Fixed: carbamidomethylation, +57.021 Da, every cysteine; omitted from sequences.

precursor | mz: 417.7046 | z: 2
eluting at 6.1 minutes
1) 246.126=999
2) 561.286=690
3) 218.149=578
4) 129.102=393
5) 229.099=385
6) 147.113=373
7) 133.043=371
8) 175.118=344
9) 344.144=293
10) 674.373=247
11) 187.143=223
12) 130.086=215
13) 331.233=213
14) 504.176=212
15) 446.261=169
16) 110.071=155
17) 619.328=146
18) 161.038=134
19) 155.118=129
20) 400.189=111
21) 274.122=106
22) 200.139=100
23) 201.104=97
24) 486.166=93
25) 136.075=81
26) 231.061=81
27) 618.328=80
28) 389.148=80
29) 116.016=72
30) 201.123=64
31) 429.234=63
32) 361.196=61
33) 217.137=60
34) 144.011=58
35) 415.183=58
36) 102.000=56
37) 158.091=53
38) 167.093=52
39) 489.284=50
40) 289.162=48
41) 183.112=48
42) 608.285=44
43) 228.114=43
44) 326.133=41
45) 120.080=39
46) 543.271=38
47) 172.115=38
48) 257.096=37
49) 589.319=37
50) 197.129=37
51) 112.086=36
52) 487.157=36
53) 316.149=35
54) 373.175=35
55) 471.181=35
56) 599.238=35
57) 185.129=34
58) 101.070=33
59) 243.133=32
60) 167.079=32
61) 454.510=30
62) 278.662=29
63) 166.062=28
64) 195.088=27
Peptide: CLDDIAK
Confidence: almost certain
Calculated mass: 833.3953 Da; Intensity explained: 63%; Bonds covered: 6 of 6; Precursor neutral mass: 833.395 Da
Labelled peaks:
  147.113 y1
  218.149 y2
  331.233 y3
  446.261 y4
  561.286 y5
  674.373 y6
  274.122 b2
  389.148 b3
  504.176 b4
  129.102 y1-18
  130.086 y1-17
  200.139 y2-18
  201.123 y2-17
  429.234 y4-17
  543.271 y5-18
  486.166 b4-18
  133.043 a1
  246.126 a2
  185.129 internal-IA
  231.061 internal-DD
  344.144 internal-LDD
  415.183 internal-DDIA

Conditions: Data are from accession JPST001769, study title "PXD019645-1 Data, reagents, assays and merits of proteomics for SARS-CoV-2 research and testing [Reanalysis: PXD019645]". Peptides were generated by digestion with trypsin. The instrument was Orbitrap Fusion Lumos.